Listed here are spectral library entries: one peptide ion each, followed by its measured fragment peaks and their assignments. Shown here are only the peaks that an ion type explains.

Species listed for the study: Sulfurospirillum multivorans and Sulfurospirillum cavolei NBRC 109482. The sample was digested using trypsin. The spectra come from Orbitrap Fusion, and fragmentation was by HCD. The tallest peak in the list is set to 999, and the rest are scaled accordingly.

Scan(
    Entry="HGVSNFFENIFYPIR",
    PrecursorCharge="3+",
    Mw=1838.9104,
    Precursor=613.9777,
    mz=[110.071, 120.081, 136.076, 175.119, 277.118, 368.229, 385.256, 495.232, 548.320, 642.300, 695.389, 789.369, 808.473, 918.412, 922.516, 1032.455, 1034.533, 1051.559],
    intensity=[78, 999, 150, 191, 83, 131, 326, 255, 409, 636, 992, 209, 119, 206, 219, 293, 74, 143],
    annotation=["immonium H", "immonium F", "immonium Y", "y1", "int(FE)", "y3-NH3", "y3", "b5", "y4", "b6", "y5", "b7", "y6", "b8", "y7", "b9", "y8-NH3", "y8"]
)
Certainty: 99%

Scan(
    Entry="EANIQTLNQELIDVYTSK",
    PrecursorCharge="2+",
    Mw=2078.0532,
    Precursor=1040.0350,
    mz=[129.102, 136.076, 147.113, 183.076, 200.139, 201.087, 228.134, 234.145, 297.119, 315.130, 335.192, 400.219, 410.203, 428.214, 485.236, 498.256, 597.325, 639.310, 640.292, 657.321, 712.352, 825.437, 938.521, 1067.563, 1195.622, 1309.665, 1422.749, 1523.797, 1651.855],
    intensity=[132, 128, 133, 140, 189, 109, 115, 242, 618, 999, 439, 327, 245, 309, 106, 757, 355, 211, 108, 116, 712, 392, 317, 320, 246, 714, 350, 535, 217],
    annotation=["y1-H2O", "immonium Y", "y1", "b2-H2O", "int(NI-CO)", "b2", "int(NI)", "y2", "b3-H2O", "b3", "y3", "a4", "b4-H2O", "b4", "int(LNQE)", "y4", "y5", "b6-H2O", "b6-NH3", "b6", "y6", "y7", "y8", "y9", "y10", "y11", "y12", "y13", "y14"]
)
Certainty: 99%

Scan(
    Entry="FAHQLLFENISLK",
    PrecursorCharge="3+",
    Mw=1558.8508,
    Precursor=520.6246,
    mz=[110.071, 120.081, 129.102, 147.113, 249.123, 260.197, 266.125, 277.118, 347.229, 356.172, 391.161, 460.313, 484.231, 569.321, 574.357, 597.315, 685.389, 703.400, 710.400, 850.468],
    intensity=[141, 744, 245, 267, 143, 165, 178, 163, 551, 223, 164, 195, 528, 174, 571, 999, 160, 734, 529, 887],
    annotation=["immonium H", "immonium F", "y1-H2O", "y1", "int(FE-CO)", "y2", "int(HQ)", "int(FE)", "y3", "b3", "int(FEN)", "y4", "b4", "a5", "y5", "b5", "y6-H2O", "y6", "b6", "y7"]
)
Certainty: 99%

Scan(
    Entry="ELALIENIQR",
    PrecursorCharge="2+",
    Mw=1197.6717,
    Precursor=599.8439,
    mz=[157.134, 175.119, 185.129, 199.181, 200.139, 215.139, 225.124, 227.176, 228.134, 243.134, 296.161, 303.178, 314.171, 357.177, 399.260, 409.245, 427.256, 530.305, 641.338, 659.348, 772.433, 885.517, 956.554],
    intensity=[89, 134, 72, 252, 346, 559, 79, 175, 86, 358, 159, 78, 340, 55, 49, 113, 97, 264, 50, 897, 999, 457, 574],
    annotation=["int(LA-CO)", "y1", "int(LA)", "int(LI-CO)", "int(NI-CO)", "a2", "b2-H2O", "int(LI)", "int(NI)", "b2", "b3-H2O", "y2", "b3", "int(IEN)", "a4", "b4-H2O", "b4", "y4", "y5-H2O", "y5", "y6", "y7", "y8"]
)
Certainty: 99%

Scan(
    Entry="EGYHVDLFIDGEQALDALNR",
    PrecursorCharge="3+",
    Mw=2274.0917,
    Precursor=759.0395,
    mz=[120.081, 136.076, 157.134, 175.119, 185.129, 187.072, 229.118, 289.162, 302.098, 402.246, 441.744, 473.284, 586.262, 588.311, 683.279, 701.290, 701.395, 772.433, 796.364, 814.375, 883.464, 900.492, 933.449, 943.433, 961.443, 1074.527, 1086.555, 1189.554, 1201.583, 1246.575, 1375.619],
    intensity=[350, 136, 210, 156, 121, 199, 123, 195, 182, 190, 159, 664, 134, 907, 128, 164, 999, 928, 152, 464, 149, 387, 112, 209, 832, 310, 146, 168, 203, 121, 119],
    annotation=["immonium F", "immonium Y", "int(AL-CO)", "y1", "int(AL)", "b2", "int(DL)", "y2", "int(DGE)", "y3", "y8-H2O 2+", "y4", "b5", "y5", "b6-H2O", "b6", "y6", "y7", "b7-H2O", "b7", "y8-NH3", "y8", "a8", "b8-H2O", "b8", "b9", "y10", "b10", "y11", "b11", "b12"]
)
Certainty: 99%

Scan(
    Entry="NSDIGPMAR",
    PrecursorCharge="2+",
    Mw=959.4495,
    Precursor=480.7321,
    mz=[174.088, 175.119, 184.072, 185.056, 202.082, 299.099, 300.083, 317.109, 474.250, 514.245, 531.272, 644.356, 759.383, 846.411],
    intensity=[193, 197, 77, 79, 408, 92, 89, 208, 298, 63, 999, 442, 375, 71],
    annotation=["a2", "y1", "b2-H2O", "b2-NH3", "b2", "b3-H2O", "b3-NH3", "b3", "y4", "y5-NH3", "y5", "y6", "y7", "y8"]
)
Certainty: 99%